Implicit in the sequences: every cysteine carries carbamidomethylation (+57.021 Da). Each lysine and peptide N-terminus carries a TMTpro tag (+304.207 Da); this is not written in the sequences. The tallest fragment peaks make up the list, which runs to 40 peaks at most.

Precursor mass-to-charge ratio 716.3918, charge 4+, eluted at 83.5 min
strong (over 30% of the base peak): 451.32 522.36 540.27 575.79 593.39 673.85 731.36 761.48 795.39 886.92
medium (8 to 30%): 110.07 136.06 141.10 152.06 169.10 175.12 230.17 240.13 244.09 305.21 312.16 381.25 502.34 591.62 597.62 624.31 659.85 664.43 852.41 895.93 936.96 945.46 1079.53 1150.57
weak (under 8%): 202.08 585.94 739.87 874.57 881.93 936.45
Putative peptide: SREESADAPVDQNSVVIPAAAK, probability 99%
Theoretical neutral mass: 2861.5380 Da
Backbone bonds with an ion: 15 of 21
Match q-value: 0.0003
From protein: A-kinase anchor protein 13 (AKAP13, Q12802)
Location: 573-594
Explained peaks:
141.10: int AP-CO
169.10: int AP
202.08: int NS
240.13: int PAA
244.09: int DQ
305.21: whole tag
312.16: int PVD
381.25: y5²⁺
451.32: y1
522.36: y2
540.27: b7²⁺
575.79: b8²⁺
593.39: y3
624.31: b9²⁺
664.43: y4
673.85: b10²⁺
731.36: b11²⁺
761.48: y5
795.39: b12²⁺
852.41: b13²⁺
874.57: y6
886.92: b14-H2O²⁺
895.93: b14²⁺
936.45: b15-H2O²⁺
936.96: b15-NH3²⁺
945.46: b15²⁺
1079.53: b7
1150.57: b8

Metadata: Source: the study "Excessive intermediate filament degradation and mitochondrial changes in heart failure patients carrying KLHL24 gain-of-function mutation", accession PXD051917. Sample origin: Homo sapiens. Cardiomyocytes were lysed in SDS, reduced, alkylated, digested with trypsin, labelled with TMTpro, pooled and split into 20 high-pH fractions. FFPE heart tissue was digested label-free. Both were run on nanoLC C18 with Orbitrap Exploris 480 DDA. For digestion, trypsin was used. Data were collected with HCD fragmentation on Orbitrap Exploris 480.